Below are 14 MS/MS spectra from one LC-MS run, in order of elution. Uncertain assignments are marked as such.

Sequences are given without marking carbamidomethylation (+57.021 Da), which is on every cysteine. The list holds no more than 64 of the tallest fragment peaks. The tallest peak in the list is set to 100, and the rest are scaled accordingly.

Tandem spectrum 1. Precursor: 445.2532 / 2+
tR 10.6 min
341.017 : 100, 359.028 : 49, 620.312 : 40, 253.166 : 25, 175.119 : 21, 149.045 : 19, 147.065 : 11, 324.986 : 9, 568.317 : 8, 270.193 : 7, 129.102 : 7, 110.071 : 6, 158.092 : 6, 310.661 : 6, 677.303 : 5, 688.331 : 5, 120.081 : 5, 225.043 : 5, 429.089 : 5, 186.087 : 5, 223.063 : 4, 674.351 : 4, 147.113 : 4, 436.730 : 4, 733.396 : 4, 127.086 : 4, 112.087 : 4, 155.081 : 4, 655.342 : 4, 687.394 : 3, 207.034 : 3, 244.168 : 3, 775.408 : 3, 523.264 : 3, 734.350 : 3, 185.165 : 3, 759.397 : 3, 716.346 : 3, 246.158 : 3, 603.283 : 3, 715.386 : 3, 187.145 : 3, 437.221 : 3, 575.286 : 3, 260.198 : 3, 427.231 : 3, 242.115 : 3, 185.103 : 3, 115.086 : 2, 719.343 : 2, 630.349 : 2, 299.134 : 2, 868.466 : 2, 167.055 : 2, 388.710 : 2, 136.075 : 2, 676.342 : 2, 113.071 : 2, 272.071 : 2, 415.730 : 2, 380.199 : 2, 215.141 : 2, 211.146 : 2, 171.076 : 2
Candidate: LRPSNFR (80%)
Fragment ions: 175.119 y1, 523.264 y4, 620.312 y5, 310.661 y5²⁺, 388.710 y6²⁺, 270.193 b2, 568.317 b5, 715.386 b6, 158.092 y1-NH3, 603.283 y5-NH3, 759.397 y6-NH3, 380.199 y6-NH3²⁺, 253.166 b2-NH3, 687.394 a6, 299.134 PSN internal, 112.087 immonium R-NH3, 120.081 immonium F

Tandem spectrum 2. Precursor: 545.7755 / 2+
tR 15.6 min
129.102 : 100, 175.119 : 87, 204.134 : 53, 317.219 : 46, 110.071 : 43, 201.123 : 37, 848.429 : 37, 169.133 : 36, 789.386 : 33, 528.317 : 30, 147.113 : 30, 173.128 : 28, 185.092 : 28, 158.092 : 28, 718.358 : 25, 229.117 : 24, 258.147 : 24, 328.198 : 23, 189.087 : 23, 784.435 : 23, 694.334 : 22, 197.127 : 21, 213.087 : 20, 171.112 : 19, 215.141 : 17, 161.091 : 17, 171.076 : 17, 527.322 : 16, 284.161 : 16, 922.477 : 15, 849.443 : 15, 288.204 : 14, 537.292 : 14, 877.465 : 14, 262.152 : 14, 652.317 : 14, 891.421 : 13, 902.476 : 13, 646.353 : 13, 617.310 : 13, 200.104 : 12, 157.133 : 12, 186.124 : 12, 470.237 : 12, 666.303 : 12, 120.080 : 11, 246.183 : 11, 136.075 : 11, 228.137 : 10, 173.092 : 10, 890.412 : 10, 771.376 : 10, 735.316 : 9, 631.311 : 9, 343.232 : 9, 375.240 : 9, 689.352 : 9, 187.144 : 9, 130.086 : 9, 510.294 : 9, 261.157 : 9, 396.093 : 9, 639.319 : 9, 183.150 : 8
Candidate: TSLATFHEGK (90%)
Chemical formula: C48H75N13O16; Error: -8.3 ppm
Fragment ions: 147.113 y1, 204.134 y2, 470.237 y4, 617.310 y5, 718.358 y6, 789.386 y7, 902.476 y8, 189.087 b2, 129.102 y1-H2O, 130.086 y1-NH3, 186.124 y2-H2O, 771.376 y7-H2O, 171.076 b2-H2O, 284.161 b3-H2O, 161.091 a2, 110.071 immonium H, 120.080 immonium F

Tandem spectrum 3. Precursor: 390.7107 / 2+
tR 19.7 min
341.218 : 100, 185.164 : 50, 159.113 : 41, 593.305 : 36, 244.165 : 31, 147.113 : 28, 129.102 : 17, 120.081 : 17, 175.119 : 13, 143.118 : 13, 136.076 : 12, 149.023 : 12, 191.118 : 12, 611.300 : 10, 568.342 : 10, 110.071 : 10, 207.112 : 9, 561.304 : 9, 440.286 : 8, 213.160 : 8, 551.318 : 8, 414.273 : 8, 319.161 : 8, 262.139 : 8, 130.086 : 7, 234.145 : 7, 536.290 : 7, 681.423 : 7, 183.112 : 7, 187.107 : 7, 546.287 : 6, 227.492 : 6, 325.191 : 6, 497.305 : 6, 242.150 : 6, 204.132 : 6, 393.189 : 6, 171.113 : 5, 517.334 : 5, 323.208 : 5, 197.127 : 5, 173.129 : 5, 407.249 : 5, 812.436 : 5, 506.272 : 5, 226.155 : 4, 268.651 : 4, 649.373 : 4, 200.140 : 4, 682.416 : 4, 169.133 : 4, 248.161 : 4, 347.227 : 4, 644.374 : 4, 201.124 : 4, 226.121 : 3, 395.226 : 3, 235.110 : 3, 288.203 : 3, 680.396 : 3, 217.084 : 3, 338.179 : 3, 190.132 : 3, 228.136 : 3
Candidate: unknown

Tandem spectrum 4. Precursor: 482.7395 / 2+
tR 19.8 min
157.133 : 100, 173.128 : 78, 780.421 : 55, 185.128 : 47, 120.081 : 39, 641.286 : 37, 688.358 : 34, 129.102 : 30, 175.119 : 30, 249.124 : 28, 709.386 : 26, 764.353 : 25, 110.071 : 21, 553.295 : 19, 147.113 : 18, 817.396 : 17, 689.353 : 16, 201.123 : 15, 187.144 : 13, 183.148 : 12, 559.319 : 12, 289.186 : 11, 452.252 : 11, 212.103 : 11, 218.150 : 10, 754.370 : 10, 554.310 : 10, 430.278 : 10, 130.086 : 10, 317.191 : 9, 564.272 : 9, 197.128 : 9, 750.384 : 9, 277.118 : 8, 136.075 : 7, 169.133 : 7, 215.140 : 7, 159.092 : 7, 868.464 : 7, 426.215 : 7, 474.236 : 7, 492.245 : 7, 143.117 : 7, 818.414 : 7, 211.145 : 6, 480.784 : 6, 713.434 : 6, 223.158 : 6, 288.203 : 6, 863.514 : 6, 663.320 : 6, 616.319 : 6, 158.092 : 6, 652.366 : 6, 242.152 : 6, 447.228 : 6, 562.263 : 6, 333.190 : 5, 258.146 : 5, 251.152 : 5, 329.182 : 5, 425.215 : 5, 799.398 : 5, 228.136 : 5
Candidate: FEEELAAR (95%)
Chemical formula: C42H65N11O15; Error: -1.8 ppm
Fragment ions: 175.119 y1, 317.191 y3, 430.278 y4, 559.319 y5, 688.358 y6, 817.396 y7, 277.118 b2, 158.092 y1-NH3, 799.398 y7-H2O, 249.124 a2, 474.236 precursor-NH3²⁺, 120.081 immonium F

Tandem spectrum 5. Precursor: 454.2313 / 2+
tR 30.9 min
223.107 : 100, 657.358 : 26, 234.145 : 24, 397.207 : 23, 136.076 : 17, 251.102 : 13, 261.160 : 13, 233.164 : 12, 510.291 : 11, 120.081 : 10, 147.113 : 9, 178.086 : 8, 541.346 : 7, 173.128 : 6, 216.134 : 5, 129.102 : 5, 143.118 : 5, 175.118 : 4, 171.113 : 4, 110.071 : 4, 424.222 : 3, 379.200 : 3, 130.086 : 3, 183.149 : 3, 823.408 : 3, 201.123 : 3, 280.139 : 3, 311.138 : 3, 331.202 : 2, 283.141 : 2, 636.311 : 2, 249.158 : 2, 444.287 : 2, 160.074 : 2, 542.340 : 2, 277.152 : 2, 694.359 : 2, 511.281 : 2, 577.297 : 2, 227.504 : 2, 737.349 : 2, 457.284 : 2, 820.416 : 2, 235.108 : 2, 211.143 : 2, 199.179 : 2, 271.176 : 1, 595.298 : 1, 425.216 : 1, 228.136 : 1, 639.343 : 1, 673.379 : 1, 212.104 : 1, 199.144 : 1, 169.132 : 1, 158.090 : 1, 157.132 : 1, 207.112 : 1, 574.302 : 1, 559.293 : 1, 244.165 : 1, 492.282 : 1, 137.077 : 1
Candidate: SYFLYSK (95%)
Chemical formula: C45H62N8O12; Error: -0.7 ppm
Fragment ions: 147.113 y1, 234.145 y2, 397.207 y3, 510.291 y4, 657.358 y5, 820.416 y6, 251.102 b2, 129.102 y1-H2O, 130.086 y1-NH3, 216.134 y2-H2O, 379.200 y3-H2O, 492.282 y4-H2O, 639.343 y5-H2O, 223.107 a2, 233.164 FL-CO internal, 249.158 LY-CO internal, 261.160 FL internal, 277.152 LY internal, 311.138 YF internal, 424.222 YFL internal, 120.081 immonium F, 136.076 immonium Y, 137.077 immonium Y M+1

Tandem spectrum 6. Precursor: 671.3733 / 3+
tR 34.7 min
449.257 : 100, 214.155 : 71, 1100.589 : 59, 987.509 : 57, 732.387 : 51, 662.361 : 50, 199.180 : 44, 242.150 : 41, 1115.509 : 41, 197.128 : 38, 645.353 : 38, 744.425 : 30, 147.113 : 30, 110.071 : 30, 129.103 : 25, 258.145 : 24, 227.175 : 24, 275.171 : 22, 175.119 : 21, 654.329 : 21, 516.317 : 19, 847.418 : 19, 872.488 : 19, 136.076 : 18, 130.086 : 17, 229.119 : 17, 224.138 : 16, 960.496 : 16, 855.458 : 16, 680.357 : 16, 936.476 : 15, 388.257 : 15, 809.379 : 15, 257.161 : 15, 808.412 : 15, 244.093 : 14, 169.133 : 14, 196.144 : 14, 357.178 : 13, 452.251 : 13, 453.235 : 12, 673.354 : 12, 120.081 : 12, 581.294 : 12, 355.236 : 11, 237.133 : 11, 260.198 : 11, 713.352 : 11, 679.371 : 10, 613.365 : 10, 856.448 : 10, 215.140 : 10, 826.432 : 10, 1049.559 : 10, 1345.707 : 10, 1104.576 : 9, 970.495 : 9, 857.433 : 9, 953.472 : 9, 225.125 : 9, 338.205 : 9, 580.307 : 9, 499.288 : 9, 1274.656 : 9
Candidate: no confident match

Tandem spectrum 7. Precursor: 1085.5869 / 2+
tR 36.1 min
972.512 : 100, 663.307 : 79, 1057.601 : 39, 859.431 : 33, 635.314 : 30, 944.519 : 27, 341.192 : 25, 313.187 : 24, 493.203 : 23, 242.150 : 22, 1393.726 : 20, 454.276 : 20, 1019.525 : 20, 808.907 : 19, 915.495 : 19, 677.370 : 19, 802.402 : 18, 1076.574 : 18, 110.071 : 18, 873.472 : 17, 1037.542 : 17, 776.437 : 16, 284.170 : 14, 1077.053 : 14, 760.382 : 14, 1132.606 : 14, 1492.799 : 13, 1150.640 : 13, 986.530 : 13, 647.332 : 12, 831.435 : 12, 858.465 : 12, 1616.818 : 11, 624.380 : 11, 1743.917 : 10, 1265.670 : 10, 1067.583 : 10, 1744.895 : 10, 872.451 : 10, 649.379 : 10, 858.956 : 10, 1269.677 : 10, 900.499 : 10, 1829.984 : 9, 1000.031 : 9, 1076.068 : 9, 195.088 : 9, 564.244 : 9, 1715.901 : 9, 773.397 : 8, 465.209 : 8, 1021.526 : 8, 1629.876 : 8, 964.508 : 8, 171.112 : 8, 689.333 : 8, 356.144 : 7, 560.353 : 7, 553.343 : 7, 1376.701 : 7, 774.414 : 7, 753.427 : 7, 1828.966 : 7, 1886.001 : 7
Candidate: not identified

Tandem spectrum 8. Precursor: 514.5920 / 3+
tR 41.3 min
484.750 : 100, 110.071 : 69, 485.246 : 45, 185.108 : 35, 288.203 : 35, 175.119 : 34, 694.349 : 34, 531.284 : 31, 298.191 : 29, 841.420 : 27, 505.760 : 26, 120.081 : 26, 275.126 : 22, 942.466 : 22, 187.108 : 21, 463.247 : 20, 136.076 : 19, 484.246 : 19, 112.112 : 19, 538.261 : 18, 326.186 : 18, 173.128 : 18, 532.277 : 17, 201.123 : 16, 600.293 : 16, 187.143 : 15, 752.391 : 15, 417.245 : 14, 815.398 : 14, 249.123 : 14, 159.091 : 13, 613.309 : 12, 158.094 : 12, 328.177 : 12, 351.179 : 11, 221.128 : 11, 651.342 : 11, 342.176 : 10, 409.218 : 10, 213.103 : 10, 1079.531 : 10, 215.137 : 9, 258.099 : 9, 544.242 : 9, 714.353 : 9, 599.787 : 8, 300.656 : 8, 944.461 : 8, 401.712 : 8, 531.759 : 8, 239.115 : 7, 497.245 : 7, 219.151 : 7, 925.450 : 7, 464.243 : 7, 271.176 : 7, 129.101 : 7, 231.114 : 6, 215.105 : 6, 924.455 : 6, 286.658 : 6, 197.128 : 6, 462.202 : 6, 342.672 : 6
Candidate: unidentified

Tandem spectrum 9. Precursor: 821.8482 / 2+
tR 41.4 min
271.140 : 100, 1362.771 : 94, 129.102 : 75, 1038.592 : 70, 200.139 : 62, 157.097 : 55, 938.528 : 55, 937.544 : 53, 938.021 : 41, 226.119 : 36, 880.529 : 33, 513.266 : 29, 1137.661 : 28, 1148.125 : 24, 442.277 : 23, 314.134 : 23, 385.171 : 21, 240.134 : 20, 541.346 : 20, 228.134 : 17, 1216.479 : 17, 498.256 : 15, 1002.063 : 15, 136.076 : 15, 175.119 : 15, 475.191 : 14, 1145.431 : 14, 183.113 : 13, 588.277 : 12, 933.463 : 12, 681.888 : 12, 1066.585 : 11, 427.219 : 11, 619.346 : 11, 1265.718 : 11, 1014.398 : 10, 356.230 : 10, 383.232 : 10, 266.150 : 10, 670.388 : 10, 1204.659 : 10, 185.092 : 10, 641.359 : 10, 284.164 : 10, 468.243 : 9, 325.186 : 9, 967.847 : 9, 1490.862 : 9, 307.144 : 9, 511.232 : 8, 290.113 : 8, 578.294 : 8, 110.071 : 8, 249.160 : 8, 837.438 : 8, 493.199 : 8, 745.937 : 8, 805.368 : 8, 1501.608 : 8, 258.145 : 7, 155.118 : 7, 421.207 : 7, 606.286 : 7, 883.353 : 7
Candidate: unidentified
Part of the spectrum fits: GVNIGGAGSYIYEKPSAEKPQVTGPIEVPVAR, charge 4, m/z 821.69; its peaks: 157.097 b2, 175.119 y1, 271.140 b3, 442.277 y4, 541.346 y5, 670.388 y6, 880.529 y8, 937.544 y9, 1038.592 y10, 1137.661 y11, 1265.718 y12, 1362.771 y13, 1490.862 y14

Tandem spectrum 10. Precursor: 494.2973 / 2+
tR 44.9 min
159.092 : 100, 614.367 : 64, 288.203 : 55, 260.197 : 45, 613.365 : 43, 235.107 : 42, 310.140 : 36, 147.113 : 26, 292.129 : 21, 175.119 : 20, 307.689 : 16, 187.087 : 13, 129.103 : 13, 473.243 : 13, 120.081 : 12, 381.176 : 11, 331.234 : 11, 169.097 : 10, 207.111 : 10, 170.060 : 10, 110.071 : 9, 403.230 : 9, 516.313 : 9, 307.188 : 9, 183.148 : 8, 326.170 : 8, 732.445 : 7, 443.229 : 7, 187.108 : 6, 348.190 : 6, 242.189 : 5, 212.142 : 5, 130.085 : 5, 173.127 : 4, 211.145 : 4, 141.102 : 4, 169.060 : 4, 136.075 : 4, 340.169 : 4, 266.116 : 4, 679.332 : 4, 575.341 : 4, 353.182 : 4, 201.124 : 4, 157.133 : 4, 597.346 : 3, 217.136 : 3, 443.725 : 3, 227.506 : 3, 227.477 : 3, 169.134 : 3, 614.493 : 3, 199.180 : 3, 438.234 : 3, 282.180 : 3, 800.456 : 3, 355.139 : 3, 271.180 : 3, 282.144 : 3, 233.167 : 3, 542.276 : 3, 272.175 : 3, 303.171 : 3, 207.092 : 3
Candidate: no confident match

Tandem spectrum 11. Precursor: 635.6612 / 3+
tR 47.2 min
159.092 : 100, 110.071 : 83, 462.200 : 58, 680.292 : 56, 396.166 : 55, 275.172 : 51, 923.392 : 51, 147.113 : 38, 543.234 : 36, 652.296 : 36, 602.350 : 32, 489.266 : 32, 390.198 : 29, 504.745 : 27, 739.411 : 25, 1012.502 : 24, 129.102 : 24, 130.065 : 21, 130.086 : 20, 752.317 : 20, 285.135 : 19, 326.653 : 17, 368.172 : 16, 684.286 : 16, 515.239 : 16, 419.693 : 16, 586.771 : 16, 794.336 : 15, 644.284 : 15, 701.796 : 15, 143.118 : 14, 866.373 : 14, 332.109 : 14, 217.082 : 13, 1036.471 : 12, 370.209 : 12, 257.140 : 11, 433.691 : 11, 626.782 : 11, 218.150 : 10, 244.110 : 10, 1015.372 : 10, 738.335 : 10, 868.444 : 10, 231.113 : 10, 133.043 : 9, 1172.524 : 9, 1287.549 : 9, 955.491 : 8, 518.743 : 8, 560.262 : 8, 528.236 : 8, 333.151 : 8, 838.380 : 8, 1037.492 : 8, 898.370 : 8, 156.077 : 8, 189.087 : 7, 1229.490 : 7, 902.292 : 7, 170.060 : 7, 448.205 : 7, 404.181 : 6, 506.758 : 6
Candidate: unidentified

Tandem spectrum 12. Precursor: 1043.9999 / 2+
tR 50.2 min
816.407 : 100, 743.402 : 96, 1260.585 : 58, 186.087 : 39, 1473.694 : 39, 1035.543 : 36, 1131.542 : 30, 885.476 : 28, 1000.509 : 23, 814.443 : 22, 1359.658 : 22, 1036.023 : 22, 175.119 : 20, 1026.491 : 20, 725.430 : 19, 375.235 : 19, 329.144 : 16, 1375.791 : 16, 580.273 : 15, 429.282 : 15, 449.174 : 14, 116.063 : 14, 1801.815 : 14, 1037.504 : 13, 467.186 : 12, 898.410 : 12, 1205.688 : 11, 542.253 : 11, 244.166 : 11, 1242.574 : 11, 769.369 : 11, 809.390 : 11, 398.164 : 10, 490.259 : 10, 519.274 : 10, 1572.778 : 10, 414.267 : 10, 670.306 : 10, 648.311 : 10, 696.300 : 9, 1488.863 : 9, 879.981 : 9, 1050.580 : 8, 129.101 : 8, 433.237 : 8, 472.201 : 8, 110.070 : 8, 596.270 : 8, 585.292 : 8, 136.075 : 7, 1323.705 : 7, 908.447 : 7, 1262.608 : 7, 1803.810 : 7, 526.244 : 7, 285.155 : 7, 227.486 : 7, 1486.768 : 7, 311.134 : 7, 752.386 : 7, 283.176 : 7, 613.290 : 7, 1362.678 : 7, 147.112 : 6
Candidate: unknown

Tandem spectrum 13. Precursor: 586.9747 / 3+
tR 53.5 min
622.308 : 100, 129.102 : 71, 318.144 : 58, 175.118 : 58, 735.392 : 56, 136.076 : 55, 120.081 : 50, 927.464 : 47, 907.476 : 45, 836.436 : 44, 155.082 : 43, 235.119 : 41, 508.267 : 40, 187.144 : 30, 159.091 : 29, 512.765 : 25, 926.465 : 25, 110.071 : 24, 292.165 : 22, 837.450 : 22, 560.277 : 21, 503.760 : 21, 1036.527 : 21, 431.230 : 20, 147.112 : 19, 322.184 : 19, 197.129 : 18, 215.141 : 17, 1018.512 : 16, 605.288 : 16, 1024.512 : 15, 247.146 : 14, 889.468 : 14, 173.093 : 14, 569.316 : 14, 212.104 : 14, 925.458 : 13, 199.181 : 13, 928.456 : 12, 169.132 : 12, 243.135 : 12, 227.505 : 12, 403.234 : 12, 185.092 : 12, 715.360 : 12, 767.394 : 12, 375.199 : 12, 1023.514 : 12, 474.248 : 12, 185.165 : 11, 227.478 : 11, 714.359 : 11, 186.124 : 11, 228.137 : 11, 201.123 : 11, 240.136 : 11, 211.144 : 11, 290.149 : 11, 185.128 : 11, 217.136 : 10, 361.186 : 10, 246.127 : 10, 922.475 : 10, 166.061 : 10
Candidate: YKPGYLEATLNWFR with an M+1 precursor (90%)
Chemical formula: C85H120N20O21
Fragment ions: 175.118 y1, 322.184 y2, 508.267 y3, 622.308 y4, 735.392 y5, 836.436 y6, 907.476 y7, 1036.527 y8, 292.165 b2, 922.475 b8, 1023.514 b9, 246.127 y3-NH3²⁺, 605.288 y4-NH3, 889.468 y7-H2O, 1018.512 y8-H2O, 155.082 PG internal, 173.093 AT internal, 243.135 LE internal, 318.144 PGY internal, 431.230 PGYL internal, 120.081 immonium F, 136.076 immonium Y, 159.091 immonium W, 1024.512 b9 M+1

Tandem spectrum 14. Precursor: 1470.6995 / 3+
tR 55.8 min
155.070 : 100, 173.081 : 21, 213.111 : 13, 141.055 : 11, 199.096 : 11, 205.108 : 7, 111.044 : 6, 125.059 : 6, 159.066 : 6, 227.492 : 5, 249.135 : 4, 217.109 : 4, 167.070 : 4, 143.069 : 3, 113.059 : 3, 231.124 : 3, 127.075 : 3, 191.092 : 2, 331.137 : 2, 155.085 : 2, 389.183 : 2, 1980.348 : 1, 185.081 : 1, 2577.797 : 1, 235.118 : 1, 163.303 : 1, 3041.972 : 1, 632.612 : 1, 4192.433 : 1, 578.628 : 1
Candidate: unidentified

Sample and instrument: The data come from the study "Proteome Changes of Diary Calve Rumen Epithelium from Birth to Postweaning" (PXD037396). Sampled organism(s): Bos taurus. Recorded for this sample: strain: Holstein; material: rumen epithelium. Cleaved with trypsin. The fragmentation method was HCD, and the measurements were made on Q Exactive HF.